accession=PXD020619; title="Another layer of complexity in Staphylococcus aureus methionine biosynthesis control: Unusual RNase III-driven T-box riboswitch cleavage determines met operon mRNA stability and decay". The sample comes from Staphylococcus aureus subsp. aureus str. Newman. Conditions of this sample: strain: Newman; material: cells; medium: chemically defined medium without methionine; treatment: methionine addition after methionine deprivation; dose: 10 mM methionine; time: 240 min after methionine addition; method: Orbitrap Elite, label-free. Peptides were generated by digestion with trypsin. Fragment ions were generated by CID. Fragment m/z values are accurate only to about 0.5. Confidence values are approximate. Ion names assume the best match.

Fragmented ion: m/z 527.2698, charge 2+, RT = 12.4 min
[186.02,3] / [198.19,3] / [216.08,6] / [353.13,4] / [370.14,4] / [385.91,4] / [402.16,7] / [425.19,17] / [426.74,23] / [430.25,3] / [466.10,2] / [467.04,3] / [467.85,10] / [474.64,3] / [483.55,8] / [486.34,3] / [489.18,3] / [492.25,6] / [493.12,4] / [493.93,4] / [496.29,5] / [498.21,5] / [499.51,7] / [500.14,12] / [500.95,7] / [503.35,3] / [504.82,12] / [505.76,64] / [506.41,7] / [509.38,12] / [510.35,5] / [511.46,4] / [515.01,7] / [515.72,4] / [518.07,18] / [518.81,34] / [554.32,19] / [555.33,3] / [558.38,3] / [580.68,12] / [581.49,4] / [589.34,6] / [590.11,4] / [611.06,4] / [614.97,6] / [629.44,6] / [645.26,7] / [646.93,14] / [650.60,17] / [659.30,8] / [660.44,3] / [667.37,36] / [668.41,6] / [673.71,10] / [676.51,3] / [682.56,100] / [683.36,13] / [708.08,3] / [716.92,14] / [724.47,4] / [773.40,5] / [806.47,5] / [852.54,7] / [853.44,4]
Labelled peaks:
m/z 425.19: y3
m/z 554.32: y4
m/z 667.37: y5
m/z 852.54: y6
m/z 426.74: y6^2+
m/z 629.44: b5
m/z 370.14: b3-NH3
m/z 518.07: prec-H2O^2+
m/z 555.33: y4 isotope
m/z 668.41: y5 isotope
m/z 853.44: y6 isotope
Peptide: SNK(+57.02)LESYR
Reliability: 0.75
Precursor neutral mass: 1052.525 Da